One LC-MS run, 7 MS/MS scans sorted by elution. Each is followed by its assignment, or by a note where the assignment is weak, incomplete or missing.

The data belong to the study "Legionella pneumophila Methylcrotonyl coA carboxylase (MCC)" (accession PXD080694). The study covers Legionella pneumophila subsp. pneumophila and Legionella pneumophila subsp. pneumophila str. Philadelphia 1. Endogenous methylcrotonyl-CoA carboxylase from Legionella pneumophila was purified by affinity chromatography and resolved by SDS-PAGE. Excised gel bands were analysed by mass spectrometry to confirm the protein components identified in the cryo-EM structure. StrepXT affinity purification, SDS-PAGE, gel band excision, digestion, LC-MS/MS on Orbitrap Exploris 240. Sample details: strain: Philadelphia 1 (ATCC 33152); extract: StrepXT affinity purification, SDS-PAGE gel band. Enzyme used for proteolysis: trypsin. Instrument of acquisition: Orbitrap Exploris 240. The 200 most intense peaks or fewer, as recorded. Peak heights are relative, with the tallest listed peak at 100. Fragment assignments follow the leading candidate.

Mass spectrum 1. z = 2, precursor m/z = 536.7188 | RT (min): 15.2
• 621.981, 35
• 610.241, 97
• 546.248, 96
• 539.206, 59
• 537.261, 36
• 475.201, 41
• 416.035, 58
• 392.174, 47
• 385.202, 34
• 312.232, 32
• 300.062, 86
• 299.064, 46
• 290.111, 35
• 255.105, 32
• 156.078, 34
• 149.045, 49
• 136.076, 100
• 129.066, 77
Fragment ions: b2 (129.066), imm. Y (136.076), y3 (392.174), y4 (539.206), y5-CH4SO (546.248), y5 (610.241)
Putative peptide: GAGNYAM[Oxidation]C[Carbamidomethyl]GR 80%

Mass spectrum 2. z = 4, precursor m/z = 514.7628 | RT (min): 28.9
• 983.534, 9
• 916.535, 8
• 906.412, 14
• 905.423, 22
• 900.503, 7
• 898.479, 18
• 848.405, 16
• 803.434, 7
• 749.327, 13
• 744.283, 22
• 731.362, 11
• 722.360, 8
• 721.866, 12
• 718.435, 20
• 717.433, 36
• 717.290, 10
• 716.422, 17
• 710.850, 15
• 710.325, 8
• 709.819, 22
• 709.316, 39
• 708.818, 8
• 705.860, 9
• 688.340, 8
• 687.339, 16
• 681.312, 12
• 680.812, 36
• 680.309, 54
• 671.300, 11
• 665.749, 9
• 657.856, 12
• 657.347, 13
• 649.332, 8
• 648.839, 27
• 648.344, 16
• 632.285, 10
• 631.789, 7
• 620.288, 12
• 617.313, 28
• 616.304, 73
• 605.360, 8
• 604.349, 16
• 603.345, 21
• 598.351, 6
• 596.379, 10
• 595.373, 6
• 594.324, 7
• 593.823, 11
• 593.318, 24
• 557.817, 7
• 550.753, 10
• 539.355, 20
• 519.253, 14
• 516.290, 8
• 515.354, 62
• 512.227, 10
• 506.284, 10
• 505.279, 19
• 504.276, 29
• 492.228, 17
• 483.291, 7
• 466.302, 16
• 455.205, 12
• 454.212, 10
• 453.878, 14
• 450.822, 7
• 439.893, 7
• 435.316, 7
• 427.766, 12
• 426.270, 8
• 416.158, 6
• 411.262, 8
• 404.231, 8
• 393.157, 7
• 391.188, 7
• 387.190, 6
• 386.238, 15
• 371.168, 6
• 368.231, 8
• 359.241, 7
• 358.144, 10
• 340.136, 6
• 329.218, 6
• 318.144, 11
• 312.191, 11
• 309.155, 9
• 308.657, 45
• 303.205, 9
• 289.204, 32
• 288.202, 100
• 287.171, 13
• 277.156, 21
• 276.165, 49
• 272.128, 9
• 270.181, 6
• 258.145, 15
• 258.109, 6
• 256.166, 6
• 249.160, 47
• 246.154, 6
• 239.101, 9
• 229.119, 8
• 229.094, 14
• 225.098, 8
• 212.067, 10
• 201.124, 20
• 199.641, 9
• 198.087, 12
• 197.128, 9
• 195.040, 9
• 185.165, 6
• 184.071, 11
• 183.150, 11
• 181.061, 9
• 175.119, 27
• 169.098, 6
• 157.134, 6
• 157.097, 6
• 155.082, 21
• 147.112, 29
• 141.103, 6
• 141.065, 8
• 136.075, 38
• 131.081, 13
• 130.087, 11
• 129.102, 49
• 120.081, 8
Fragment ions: y1-H2O (129.102), y1-NH3 (130.087), imm. Y (136.075), y1 (147.112), y2-H2O (258.145), b2 (287.171), b3-H2O (368.231), b3 (386.238), y3-H2O (387.190), y12³⁺ (453.878), y12³⁺ iso1 (454.212), b4 (483.291), y4 (492.228), b5 (596.379), y5 (620.288), y11²⁺ (631.789), y11²⁺ iso1 (632.285), y12-H2O²⁺ (671.300), y12²⁺ (680.309), y12²⁺ iso1 (680.812), y12²⁺ iso2 (681.312), y6 (749.327), y7 (848.405), y8 (905.423)
Putative peptide: TK[Carbamidomethyl]VPLTPGYHGVEQSEEK 50% or [Carbamidomethyl]-TKVPLTPGYHGVEQSEEK 25%
The site of the modification is ambiguous.

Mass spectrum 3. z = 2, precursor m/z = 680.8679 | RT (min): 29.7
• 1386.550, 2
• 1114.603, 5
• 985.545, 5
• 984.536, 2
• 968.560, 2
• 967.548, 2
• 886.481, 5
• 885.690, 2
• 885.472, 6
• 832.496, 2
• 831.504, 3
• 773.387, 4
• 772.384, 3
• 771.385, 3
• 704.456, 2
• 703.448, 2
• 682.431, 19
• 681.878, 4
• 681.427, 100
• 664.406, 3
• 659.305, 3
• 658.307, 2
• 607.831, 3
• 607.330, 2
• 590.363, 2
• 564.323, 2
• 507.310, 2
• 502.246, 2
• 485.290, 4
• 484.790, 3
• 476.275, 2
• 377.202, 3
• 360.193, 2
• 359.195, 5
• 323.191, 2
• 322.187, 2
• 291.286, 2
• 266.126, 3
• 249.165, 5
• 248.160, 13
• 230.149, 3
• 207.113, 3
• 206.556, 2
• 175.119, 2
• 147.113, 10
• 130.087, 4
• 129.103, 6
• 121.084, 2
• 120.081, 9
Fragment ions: imm. F (120.081), imm. F iso1 (121.084), y1-H2O (129.103), y1-NH3 (130.087), y1 (147.113), a2 (207.113), y2-H2O (230.149), y2 (248.160), y2 iso1 (249.165), HQ internal (266.126), y3-H2O (359.195), y3 (377.202), y4 (476.275), b6 (658.307), b6 iso1 (659.305), b7 (771.385), b7 iso1 (772.384), y8 (967.548)
Putative peptide: FSGTHQILVETK at M+1 50% or FSGTHQIIVETK at M+1 50%
Mass alone cannot separate the I and L versions.

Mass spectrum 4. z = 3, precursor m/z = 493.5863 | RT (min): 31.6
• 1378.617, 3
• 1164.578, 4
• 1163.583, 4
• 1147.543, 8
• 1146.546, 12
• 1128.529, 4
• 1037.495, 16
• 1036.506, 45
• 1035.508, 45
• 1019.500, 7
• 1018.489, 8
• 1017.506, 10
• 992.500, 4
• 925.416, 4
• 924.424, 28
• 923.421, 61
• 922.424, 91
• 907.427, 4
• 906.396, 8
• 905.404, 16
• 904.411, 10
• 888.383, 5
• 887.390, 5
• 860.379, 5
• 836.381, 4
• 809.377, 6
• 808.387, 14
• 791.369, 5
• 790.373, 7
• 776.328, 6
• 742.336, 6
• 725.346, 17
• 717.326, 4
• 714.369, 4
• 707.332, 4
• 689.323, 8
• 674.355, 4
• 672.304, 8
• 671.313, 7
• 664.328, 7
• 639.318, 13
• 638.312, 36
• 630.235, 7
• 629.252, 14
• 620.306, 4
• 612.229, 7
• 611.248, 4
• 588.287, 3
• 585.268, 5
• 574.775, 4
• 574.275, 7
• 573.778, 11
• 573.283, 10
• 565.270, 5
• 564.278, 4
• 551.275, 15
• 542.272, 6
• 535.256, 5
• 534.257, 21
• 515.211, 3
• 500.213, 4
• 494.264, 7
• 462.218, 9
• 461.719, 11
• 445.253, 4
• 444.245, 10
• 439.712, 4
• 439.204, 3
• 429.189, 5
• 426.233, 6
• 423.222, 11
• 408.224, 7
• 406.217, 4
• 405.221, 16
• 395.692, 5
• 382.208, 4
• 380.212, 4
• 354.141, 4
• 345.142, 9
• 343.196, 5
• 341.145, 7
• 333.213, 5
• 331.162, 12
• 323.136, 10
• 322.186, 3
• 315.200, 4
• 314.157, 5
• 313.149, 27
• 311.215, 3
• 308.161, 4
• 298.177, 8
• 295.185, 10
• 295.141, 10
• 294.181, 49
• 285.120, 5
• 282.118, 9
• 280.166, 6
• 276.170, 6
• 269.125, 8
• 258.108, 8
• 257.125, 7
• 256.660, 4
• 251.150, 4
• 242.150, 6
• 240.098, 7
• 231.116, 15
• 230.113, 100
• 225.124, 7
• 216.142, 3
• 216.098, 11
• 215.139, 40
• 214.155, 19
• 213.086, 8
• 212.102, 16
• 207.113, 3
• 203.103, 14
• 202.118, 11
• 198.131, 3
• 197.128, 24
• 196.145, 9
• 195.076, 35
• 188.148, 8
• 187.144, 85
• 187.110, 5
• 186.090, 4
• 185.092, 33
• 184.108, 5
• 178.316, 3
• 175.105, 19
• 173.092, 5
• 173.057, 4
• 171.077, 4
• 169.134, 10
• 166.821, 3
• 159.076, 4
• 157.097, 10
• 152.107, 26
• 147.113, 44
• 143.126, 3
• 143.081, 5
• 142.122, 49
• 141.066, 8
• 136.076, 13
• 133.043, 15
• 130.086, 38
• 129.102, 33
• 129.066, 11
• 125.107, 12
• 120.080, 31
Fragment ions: imm. F (120.080), y1-H2O (129.102), y1-NH3 (130.086), T[Dehydrated]S-CO internal (143.081), y1 (147.113), T[Dehydrated]S internal (171.077), TT-H2O internal (185.092), a2 (187.144), a2 iso1 (188.148), b2-H2O (197.128), b2-H2O iso1 (198.131), TQ-CO internal (202.118), TT internal (203.103), TQ-H2O internal (212.102), QI-CO internal (214.155), b2 (215.139), SQ internal (216.098), b2 iso1 (216.142), TQ internal (230.113), TQ internal iso1 (231.116), QE-H2O internal (240.098), QI internal (242.150), QE internal (258.108), y2-H2O (276.170), NT[Dehydrated]S internal (285.120), y2 (294.181), y2 iso1 (295.185), b3-H2O (298.177), TTQ-H2O internal (313.149), TTQ internal (331.162), TQI internal (343.196), SQE internal (345.142), y7-H2O²⁺ (395.692), y3 (423.222), b4-H2O (426.233), b4 (444.245), y8²⁺ (461.719), y8²⁺ iso1 (462.218), y4-NH3 (534.257), y4-NH3 iso1 (535.256), y4 (551.275), y10-H2O²⁺ (573.283), y10-NH3²⁺ (573.778), y10-NH3²⁺ iso1 (574.275), y10-NH3²⁺ iso2 (574.775), y5-H2O (620.306), y5 (638.312), y5 iso1 (639.318), y6-H2O (707.332), y6 (725.346), y7-H2O (790.373), y7 (808.387), y8-H2O (904.411), y8-NH3 (905.404), y8 (922.424), y8 iso1 (923.421), y8 iso2 (924.424), y9-H2O (1017.506), y9-NH3 (1018.489), y9-NH3 iso1 (1019.500), y9 (1035.508), y9 iso1 (1036.506), y10-NH3 (1146.546), y10-NH3 iso1 (1147.543)
Putative peptide: LTTQINT[Dehydrated]SSQEFK 80% or LTTQINTS[Dehydrated]SQEFK 5%
The site of the modification is ambiguous.

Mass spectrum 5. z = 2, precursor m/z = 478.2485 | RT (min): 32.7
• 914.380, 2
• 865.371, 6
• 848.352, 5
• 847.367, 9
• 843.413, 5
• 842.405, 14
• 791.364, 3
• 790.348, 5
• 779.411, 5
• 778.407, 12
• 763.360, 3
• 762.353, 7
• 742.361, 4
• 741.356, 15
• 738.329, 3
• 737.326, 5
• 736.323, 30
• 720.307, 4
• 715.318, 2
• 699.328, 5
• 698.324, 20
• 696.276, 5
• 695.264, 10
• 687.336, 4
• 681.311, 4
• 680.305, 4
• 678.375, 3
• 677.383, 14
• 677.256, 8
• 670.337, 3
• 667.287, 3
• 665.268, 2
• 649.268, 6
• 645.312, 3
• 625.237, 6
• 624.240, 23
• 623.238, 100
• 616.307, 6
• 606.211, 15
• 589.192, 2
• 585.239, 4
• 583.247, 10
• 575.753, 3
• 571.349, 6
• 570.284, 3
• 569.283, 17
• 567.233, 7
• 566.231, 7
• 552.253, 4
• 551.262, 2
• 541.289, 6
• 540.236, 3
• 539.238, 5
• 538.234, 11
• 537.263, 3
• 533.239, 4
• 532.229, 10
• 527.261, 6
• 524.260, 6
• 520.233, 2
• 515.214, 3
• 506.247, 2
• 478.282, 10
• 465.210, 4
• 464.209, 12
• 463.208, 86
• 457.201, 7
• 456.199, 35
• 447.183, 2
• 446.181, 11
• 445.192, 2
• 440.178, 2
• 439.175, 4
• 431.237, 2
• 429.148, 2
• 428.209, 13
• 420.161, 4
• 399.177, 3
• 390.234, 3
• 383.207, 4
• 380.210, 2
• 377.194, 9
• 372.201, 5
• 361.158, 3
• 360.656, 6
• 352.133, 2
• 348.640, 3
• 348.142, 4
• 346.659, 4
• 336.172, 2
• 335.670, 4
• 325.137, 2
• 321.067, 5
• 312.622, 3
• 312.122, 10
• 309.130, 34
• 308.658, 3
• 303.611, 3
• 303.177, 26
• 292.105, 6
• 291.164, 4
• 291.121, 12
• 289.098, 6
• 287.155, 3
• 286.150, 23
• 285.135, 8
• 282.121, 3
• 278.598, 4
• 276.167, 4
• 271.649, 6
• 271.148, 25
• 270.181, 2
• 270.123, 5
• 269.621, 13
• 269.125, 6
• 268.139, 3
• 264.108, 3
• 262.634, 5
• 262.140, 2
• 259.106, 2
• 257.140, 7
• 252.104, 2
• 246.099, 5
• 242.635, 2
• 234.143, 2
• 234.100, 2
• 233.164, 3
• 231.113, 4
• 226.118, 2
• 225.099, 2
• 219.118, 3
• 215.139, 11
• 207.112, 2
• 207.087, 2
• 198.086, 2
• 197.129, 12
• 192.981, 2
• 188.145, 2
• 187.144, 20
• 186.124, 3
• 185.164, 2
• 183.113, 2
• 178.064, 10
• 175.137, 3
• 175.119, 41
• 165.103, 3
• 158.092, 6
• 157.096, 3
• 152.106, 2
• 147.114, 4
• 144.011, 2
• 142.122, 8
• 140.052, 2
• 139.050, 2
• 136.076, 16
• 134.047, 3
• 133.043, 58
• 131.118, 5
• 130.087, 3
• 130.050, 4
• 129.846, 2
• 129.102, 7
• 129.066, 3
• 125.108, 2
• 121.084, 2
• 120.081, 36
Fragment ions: imm. F (120.081), imm. F iso1 (121.084), y1-H2O (129.102), y1-NH3 (130.087), y1 (147.114), a2 (187.144), b2-H2O (197.129), b2 (215.139), y2 (234.143), y3 (291.164), y4 (390.234), y5-NH3 (520.233), y5 (537.263), y7 (741.356), y7 iso1 (742.361), y8-CH4SO (778.407), y8-CH4SO iso1 (779.411), b8-H2O (791.364), y8 (842.405), y8 iso1 (843.413)
Putative peptide: ITGFM[Oxidation]VGSK 80%

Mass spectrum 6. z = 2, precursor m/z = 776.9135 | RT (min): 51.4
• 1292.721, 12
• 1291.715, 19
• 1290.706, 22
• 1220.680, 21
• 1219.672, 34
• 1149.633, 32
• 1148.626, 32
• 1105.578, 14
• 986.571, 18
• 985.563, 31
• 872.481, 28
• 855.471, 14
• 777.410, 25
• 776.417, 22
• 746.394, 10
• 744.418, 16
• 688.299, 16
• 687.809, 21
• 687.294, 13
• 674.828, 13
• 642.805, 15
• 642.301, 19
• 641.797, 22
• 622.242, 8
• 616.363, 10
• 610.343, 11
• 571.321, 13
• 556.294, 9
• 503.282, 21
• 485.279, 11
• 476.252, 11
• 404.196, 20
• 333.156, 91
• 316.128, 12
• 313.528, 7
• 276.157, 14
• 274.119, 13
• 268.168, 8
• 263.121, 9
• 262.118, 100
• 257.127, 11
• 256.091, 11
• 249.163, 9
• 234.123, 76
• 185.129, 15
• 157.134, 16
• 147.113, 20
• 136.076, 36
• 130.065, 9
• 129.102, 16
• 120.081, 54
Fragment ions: imm. F (120.081), y1-H2O (129.102), imm. Y (136.076), y1 (147.113), a2 (234.123), QQ internal (257.127), b2 (262.118), b2 iso1 (263.121), y2 (276.157), b3-NH3 (316.128), b3 (333.156), b4 (404.196), AYLQ internal (476.252), y4-H2O (485.279), y4 (503.282), y10²⁺ (610.343), y5 (616.363), y6 (744.418), precursor²⁺ (776.417), y7-NH3 (855.471), y7 (872.481), y8 (985.563), y8 iso1 (986.571), y9 (1148.626), y9 iso1 (1149.633), y10 (1219.672), y10 iso1 (1220.680), y11 (1290.706), y11 iso1 (1291.715), y11 iso2 (1292.721)
Putative peptide: NFAAYLQQLNLEK at M+1 99%

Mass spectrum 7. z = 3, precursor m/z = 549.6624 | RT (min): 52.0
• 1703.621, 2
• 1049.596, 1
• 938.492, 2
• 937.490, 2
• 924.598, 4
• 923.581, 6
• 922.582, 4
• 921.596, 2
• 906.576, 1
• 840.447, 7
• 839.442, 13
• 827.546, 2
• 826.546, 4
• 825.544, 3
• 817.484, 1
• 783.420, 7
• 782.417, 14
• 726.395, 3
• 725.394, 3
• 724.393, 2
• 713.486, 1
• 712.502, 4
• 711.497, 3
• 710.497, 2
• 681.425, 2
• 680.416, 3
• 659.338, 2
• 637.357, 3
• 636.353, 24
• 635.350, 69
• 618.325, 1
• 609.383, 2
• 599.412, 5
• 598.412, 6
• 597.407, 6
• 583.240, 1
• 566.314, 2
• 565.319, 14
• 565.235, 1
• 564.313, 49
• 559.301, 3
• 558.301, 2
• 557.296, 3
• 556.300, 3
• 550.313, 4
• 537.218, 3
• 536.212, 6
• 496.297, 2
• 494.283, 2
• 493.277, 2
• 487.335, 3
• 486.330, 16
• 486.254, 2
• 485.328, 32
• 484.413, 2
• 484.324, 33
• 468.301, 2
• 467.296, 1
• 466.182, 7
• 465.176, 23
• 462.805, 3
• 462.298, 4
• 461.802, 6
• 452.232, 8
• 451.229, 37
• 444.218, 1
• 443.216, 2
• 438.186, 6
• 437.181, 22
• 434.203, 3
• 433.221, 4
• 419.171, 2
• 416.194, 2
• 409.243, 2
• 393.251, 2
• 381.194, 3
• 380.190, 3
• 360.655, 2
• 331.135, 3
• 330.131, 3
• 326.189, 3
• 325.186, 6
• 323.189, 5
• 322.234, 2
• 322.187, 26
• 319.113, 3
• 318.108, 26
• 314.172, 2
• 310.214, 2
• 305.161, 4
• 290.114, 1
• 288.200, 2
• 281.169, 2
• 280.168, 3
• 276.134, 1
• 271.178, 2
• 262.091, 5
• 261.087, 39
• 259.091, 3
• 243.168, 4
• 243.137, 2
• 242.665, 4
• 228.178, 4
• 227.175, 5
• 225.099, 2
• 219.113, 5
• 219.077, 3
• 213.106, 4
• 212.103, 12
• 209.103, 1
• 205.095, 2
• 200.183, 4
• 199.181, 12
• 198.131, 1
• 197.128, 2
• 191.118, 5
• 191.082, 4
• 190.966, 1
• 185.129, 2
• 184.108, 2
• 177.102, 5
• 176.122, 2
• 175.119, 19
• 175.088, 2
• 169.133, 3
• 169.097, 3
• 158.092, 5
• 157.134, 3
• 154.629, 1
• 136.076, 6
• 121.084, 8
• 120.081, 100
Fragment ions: y1-NH3 (158.092), y1 (175.119), y1 iso1 (176.122), a2 (199.181), a2 iso1 (200.183), b2 (227.175), y4²⁺ (242.665), y2-NH3 (271.178), y2 (288.200), LPV internal (310.214), PNL internal (325.186), EEA internal (330.131), PAPN internal (380.190), IEEA internal (443.216), IEEA internal iso1 (444.218), y4-NH3 (467.296), y4 (484.324), PAPNL internal (493.277), PAPNL internal iso1 (494.283), b5 (556.300), y5 (597.407), y5 iso1 (598.412), y5 iso2 (599.412), b6-H2O (635.350), b6-H2O iso1 (636.353), b6-H2O iso2 (637.357), y6 (710.497), y6 iso1 (711.497), y6 iso2 (712.502), b7 (724.393), b7 iso1 (725.394), b7 iso2 (726.395), y8 (921.596)
Putative peptide: IIEEAPAPNLLPVLR at M+2 99%